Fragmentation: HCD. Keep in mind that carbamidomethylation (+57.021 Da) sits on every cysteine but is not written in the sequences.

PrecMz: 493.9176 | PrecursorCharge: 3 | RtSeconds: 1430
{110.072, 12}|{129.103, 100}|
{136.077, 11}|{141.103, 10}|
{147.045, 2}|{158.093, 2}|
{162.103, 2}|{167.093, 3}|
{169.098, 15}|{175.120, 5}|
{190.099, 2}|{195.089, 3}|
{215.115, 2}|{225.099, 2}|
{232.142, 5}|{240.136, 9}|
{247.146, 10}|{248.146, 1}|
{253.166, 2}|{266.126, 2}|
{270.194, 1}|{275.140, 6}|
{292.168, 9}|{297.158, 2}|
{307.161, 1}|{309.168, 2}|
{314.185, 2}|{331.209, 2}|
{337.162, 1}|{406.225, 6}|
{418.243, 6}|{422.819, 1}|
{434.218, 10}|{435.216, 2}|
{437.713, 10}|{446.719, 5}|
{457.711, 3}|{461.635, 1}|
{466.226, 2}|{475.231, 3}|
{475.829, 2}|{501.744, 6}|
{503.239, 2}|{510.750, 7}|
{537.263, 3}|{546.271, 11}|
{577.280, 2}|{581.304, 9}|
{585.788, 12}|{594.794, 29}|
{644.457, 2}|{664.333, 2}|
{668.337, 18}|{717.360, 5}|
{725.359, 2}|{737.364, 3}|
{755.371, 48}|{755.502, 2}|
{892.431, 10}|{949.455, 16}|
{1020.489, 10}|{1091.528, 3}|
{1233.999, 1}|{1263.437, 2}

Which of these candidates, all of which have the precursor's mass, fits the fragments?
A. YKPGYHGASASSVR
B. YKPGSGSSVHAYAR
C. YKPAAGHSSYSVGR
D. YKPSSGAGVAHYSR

Answer: C (YKPAAGHSSYSVGR). b and y ions with a match: 6 for A, 5 for B, 17 for C and 5 for D.

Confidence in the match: 0.98
Peak assignments: immonium H 110.072; immonium Y 136.077; int PA-28 141.103; y1-17 158.093; int GH-28 167.093; int PA 169.098; y1 175.120; int GH 195.089; y2-17 215.115; int HS 225.099; y2 232.142; int PAA 240.136; int AGH 266.126; b2-17 275.140; b2 292.168; int PAAG 297.158; y3-17 314.185; y3 331.209; int AAGH 337.162; y4 418.243; int PAAGH 434.218; y8-18^2+ 437.713; y8^2+ 446.719; y9-18^2+ 466.226; y9^2+ 475.231; y10-18^2+ 501.744; y10^2+ 510.750; y11-18^2+ 537.263; y11^2+ 546.271; y5 581.304; y12-18^2+ 585.788; y12^2+ 594.794; y6 668.337; y7-18 737.364; y7 755.371; y8 892.431; y9 949.455; y10 1020.489; y11 1091.528